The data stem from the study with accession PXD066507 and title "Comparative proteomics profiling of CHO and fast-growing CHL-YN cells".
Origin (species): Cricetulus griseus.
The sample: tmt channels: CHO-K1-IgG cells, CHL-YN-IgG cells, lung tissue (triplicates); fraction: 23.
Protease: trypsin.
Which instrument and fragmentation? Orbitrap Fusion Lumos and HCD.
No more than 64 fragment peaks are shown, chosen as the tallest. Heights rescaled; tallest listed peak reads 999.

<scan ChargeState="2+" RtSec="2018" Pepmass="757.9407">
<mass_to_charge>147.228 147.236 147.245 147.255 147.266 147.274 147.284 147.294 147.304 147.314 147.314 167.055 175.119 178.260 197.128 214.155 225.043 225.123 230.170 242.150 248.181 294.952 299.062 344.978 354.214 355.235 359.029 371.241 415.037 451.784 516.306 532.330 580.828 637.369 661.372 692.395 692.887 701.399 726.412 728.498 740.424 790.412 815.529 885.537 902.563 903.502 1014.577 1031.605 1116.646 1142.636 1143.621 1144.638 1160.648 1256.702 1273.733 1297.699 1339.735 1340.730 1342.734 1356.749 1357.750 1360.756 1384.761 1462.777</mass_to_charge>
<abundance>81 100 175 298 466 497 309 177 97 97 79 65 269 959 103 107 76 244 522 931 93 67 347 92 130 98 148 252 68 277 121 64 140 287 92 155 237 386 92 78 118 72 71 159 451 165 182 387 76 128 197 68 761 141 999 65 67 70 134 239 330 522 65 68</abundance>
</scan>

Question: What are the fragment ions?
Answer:
m/z 175.119: y_1
m/z 197.128: internal PV
m/z 214.155: a_2
m/z 225.123: b_2-NH3
m/z 230.170: cleaved tag
m/z 242.150: b_2
m/z 354.214: y_3-NH3
m/z 355.235: b_3
m/z 371.241: y_3
m/z 451.784: y_6++
m/z 516.306: y_7++
m/z 532.330: internal SSK[TMT6plex]
m/z 580.828: y_8++
m/z 637.369: y_9++
m/z 661.372: internal ESSK[TMT6plex]
m/z 692.395: y_10-H2O++
m/z 692.887: y_10-NH3++
m/z 701.399: y_10++
m/z 728.498: y_4
m/z 815.529: y_5
m/z 885.537: y_6-NH3
m/z 902.563: y_6
m/z 1014.577: y_7-NH3
m/z 1031.605: y_7
m/z 1116.646: a_8
m/z 1142.636: y_8-H2O
m/z 1143.621: y_8-NH3
m/z 1144.638: b_8
m/z 1160.648: y_8
m/z 1256.702: y_9-NH3
m/z 1273.733: y_9
m/z 1384.761: y_10-NH3

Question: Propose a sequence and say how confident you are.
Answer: LQIEESSK[TMT6plex]PVR
Confidence in the match: firm